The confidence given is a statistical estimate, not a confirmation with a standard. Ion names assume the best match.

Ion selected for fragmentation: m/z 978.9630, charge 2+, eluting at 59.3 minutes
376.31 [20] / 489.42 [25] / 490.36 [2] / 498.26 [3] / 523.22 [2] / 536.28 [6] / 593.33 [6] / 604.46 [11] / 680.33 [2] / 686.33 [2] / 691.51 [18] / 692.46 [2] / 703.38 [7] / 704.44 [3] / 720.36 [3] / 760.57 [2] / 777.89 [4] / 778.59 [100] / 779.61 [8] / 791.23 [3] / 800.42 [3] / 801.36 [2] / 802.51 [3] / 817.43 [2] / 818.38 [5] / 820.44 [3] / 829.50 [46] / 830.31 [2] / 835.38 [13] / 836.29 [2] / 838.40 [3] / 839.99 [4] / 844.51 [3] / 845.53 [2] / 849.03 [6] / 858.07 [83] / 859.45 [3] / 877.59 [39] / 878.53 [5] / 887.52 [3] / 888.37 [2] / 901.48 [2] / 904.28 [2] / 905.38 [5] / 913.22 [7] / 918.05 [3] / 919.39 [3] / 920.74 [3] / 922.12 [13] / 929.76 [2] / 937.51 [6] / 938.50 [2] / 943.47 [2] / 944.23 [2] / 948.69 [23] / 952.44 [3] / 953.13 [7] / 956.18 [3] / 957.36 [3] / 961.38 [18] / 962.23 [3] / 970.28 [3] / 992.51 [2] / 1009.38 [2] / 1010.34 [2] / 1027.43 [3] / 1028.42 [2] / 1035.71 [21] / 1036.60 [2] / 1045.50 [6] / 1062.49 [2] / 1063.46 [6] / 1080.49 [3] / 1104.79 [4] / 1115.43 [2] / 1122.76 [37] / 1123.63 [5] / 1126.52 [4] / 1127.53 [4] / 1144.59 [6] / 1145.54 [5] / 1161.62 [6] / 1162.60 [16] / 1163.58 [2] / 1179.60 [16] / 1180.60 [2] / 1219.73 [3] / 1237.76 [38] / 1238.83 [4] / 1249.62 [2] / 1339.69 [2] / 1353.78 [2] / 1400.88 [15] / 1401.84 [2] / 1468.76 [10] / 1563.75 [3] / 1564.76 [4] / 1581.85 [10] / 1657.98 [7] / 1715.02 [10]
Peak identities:
376.31,y1 +K(tmt)
489.42,y2 +I
604.46,y3 +D
691.51,y4 +S
778.59,y5 +S
877.59,y6 +V
948.69,y7 +A
1035.71,y8 +S
1122.76,y9 +S
1237.76,y10 +D
1400.88,y11 +Y
1657.98,y13 +PC(cam)
829.50,y13^2
1715.02,y14 +G
858.07,y14^2
922.12,y15^2 +Q
720.36,b6
835.38,b7 +D
1009.38,b9 +SS
1080.49,b10 +A
1179.60,b11 +V
1353.78,b13 +SS
1468.76,b14 +D
1581.85,b15 +I
760.57,y5-H2O
1104.79,y9-H2O
1219.73,y10-H2O
703.38,b6-NH3
817.43,b7-H2O
818.38,b7-NH3
905.38,b8-NH3
992.51,b9-NH3
1062.49,b10-H2O
1063.46,b10-NH3
1161.62,b11-H2O
1162.60,b11-NH3
1249.62,b12-NH3
1563.75,b15-H2O
1564.76,b15-NH3
490.36,y2 13C
704.44,b6-NH3 13C
779.61,y5 13C
836.29,b7 13C
878.53,y6 13C
1010.34,b9 13C
1036.60,y8 13C
1123.63,y9 13C
1163.58,b11-NH3 13C
1180.60,b11 13C
1238.83,y10 13C
1401.84,y11 13C
Potential peptides: {"NQGPC(cam)YDSSAVSSDIK(tmt)": "99%"}
PTMs: carbamidomethylation on C5 and a TMT 6/10/11-plex tag on K16; Elemental formula: C78[13C]4H130N21[15N]O31S; Calculated mass: 1955.9098 Da; Intensity explained: 79%; Bond coverage: 14 of 15; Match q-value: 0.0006; Residues the ladder does not order: P4-C5

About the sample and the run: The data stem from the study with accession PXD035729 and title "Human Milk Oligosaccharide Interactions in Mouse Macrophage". Species sampled: Mus musculus. Sample details: strain: RAW 264.7; material: macrophage cells; extract: streptavidin enrichment of probe-crosslinked proteins. Digested with trypsin. Fragmentation = CID. Low-resolution MS/MS; allow 0.5 m/z on fragment masses.